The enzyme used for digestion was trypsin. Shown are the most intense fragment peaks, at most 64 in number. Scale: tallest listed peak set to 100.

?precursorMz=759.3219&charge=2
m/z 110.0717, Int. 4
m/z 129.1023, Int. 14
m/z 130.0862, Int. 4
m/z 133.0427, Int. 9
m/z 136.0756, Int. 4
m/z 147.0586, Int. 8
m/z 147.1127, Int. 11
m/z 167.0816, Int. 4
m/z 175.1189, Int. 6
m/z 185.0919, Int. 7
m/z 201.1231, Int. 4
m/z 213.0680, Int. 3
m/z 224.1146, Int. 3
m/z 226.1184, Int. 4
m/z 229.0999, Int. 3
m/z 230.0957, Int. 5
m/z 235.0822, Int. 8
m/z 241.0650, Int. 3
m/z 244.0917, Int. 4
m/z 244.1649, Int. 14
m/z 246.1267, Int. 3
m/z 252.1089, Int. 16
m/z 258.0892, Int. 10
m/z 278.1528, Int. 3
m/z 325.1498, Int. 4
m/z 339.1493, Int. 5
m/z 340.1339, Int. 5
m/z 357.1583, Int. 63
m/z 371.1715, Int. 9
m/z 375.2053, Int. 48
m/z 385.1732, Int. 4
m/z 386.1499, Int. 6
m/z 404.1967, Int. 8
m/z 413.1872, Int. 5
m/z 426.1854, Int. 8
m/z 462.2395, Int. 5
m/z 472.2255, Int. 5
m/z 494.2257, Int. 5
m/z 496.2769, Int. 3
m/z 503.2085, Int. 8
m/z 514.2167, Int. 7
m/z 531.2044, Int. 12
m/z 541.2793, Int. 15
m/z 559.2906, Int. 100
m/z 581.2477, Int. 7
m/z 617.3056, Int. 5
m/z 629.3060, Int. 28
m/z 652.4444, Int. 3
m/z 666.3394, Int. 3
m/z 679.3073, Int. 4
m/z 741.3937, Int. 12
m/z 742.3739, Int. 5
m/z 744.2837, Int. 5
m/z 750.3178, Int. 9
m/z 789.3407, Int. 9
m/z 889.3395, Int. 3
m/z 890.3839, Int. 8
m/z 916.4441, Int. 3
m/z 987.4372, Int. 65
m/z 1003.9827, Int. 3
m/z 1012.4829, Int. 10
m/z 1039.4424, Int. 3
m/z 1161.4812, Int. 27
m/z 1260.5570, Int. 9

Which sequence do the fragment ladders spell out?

Precursor m/z 759.3219, charge 2+, neutral mass 1516.629 Da.

Starting from water plus a proton (19.018), the y series reads from the C-terminus:
y1 147.1127: +128.0949 = K
y2 244.1649: +97.0522 = P
y3 404.1967: +160.0318 = C(+57.02)
y5 629.3060: +225.1093 = a gap consistent with P + Q
y6 789.3407: +160.0347 = C(+57.02)
y7 890.3839: +101.0432 = T
y8 987.4372: +97.0533 = P
y? 1161.4812: +174.0440 = residues not identified by this step
y? 1260.5570: +99.0758 = V
The gap from the last y ion to the whole peptide (MH+) is 257.08, which corresponds to a gap consistent with C(+57.02) + P

b ions in order from the N-terminus, measured from a proton (1.007):
b2 258.0892: +257.0819 = a gap consistent with C(+57.02) + P, or E + Q
b3 357.1583: +99.0691 = V
b? 531.2044: +174.0461 = maybe S + S
b? 889.3395: +358.1351 = residues not identified by this step

So far the sequence reads [257.0819 Da]V[174.0461 Da]PTC[+57.0215][225.1093 Da]C[+57.0215]PK, with masses in place of the unread parts.

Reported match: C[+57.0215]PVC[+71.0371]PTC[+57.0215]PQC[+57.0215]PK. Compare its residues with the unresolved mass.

257.0819 = C[+57.0215]P (calculated 257.083)
174.0461 = C[+71.0371] (calculated 174.046)
225.1093 = PQ (calculated 225.111)
Total: 1516.629 Da calculated, 1516.629 Da from the precursor.

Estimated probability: 90%
What each peak is:
147.1127	y(1)
244.1649	y(2)
404.1967	y(3)
629.3060	y(5)
789.3407	y(6)
890.3839	y(7)
987.4372	y(8)
494.2257	y(8)^2
1161.4812	y(9)
581.2477	y(9)^2
1260.5570	y(10)
679.3073	y(11)^2
258.0892	b(2)
357.1583	b(3)
531.2044	b(4)
889.3395	b(7)
129.1023	y(1)-H2O
130.0862	y(1)-NH3
339.1493	b(3)-H2O
133.0427	a(1)
230.0957	a(2)
503.2085	a(4)
750.3178	precursor-H2O^2
226.1184	int PQ
371.1715	int PVC[+71.0371]
386.1499	int C[+57.0215]PQ
472.2255	int VC[+71.0371]PT
744.2837	int PTC[+57.0215]PQC[+57.0215]